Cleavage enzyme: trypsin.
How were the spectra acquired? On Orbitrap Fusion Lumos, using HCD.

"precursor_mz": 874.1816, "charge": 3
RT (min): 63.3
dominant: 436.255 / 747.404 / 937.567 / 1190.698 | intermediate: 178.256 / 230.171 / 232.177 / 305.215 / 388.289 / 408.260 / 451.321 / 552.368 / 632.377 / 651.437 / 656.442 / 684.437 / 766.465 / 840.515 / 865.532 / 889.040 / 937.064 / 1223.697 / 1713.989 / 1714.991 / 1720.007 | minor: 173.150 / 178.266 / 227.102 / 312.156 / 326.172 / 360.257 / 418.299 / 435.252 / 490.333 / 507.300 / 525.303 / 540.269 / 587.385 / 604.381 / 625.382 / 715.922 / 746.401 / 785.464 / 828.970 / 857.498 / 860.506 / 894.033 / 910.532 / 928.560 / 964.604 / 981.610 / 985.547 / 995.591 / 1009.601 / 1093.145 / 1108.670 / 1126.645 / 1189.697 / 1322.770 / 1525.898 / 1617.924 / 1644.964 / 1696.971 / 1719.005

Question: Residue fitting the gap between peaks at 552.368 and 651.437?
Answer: With a residue mass of 99.068, valine (V) matches the gap of 99.069.

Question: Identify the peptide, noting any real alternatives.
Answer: [TMTpro]-MPVDPPGK[TMTpro]PEVVDVTK[TMTpro]
Confidence: 99%

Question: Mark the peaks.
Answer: 747.404 b4, 937.567 y12^2, 436.255 b1, 1190.698 y8, 684.437 PPGK[TMTpro] internal, 408.260 a1, 305.215 whole tag, 651.437 y3, 451.321 y1, 552.368 y2, 889.040 y11^2, 766.465 y4, 865.532 y5, 632.377 b3, 840.515 y10^2, 910.532 PPGK[TMTpro]PE internal, 715.922 b8^2, 312.156 PVD internal, 964.604 y6, 604.381 a3, 1093.145 y15^2, 587.385 PGK[TMTpro] internal, 227.102 PE internal, 928.560 y12-H2O^2, 326.172 PEV internal, 985.547 b13^2, 490.333 GK[TMTpro] internal, 540.269 PEVVD internal, 828.970 b10^2

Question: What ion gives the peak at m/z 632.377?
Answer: The peak at m/z 632.377 belongs to b3, i.e. the first 3 residues (MPV), charge 1+.

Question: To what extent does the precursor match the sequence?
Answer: Calculated m/z: 874.1782; error: +3.9 ppm.